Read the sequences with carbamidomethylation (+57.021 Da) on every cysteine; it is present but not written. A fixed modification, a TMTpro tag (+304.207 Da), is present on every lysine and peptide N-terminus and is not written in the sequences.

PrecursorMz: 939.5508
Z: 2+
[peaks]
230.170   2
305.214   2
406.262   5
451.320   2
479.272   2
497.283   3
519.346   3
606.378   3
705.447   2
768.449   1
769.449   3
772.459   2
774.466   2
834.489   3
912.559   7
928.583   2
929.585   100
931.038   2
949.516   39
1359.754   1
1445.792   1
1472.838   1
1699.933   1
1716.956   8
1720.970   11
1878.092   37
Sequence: TLSVEDPPQRK
Confidence in the match: 99%
Mods: only the fixed ones
Mass error: +0.2 ppm
Matched intensity: 85%
Source protein: Electron transfer flavoprotein subunit beta (ETFB, A0A9F2WDY6)
Protein positions: 226-236
Observed mass: 1877.087 Da
Order taken from the database: P7-R10
Fragment matches:
intact tag 305.214
b1 406.262
y1 451.320
int. PPQR 479.272
b2 519.346
b3 606.378
b4 705.447
b5 834.489
y5-NH3 912.559
y5 929.585
prec-NH3++ 931.038
b6 949.516
y9 1359.754
y10 1472.838
prec 1878.092

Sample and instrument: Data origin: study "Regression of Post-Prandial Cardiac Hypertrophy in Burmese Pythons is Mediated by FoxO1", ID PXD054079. Taxon: Python bivittatus. The sample: material: heart ventricle tissue; mixed: pooled feeding timepoints (TMT multiplex). Proteolysis: trypsin. For these measurements the instrument was Q Exactive HF-X. Fragment m/z values are singly charged equivalents where a charge could be assigned, and as recorded otherwise.